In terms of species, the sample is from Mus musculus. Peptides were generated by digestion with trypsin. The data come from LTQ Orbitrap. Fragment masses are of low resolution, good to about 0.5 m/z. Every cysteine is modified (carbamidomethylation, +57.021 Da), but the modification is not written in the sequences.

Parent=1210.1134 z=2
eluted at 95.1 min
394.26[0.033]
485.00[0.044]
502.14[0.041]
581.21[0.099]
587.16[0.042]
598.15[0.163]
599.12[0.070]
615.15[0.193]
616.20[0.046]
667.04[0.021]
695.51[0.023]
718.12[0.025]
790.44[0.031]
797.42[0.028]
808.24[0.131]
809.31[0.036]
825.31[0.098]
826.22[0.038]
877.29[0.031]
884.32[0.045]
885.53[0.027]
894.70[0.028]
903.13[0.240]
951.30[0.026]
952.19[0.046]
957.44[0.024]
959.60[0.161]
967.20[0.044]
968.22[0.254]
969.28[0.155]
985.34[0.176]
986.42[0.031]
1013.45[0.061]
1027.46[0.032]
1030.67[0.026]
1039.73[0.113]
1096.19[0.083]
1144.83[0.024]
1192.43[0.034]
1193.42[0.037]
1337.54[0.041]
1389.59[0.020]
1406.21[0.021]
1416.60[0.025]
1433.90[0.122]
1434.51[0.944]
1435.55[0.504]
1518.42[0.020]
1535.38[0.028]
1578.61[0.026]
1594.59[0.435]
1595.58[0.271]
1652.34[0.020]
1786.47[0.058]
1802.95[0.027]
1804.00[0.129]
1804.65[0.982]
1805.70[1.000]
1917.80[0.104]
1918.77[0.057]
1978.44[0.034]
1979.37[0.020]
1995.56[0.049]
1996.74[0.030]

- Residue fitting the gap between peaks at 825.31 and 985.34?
  It works out to 160.03, which fits cysteine (C) with carbamidomethylation (residue mass 160.03).

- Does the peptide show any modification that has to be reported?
  Yes, as follows: a heavy SILAC label on K21.

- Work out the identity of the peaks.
  y16 isotope (1805.70), y16 (1804.65), y13 (1434.51), y13 isotope (1435.55), y14 (1594.59), y14 isotope (1595.58), b8-NH3 (968.22), y16^2 (903.13), b5 (615.15), b8 (985.34), b5-NH3 (598.15), y17^2 (959.60), b8-NH3 isotope (969.28), b7-NH3 (808.24), y18^2 (1039.73), y17 (1917.80), b7 (825.31), y19^2 (1096.19), b5-NH3 isotope (599.12), y9 (1013.45), y17 isotope (1918.77), b5 isotope (616.20), y8 (884.32), b8-H2O (967.20), b4-NH3 (485.00), a5 (587.16), b4 (502.14), y12 (1337.54), b7 isotope (826.22), b7-NH3 isotope (809.31), b8 isotope (986.42), y13-H2O (1416.60), a8 (957.44), b12-NH3 (1389.59), b13-NH3 (1518.42)

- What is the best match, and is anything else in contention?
  1. NNLCLPICPPNIESMEILGTK(+6) (0.99)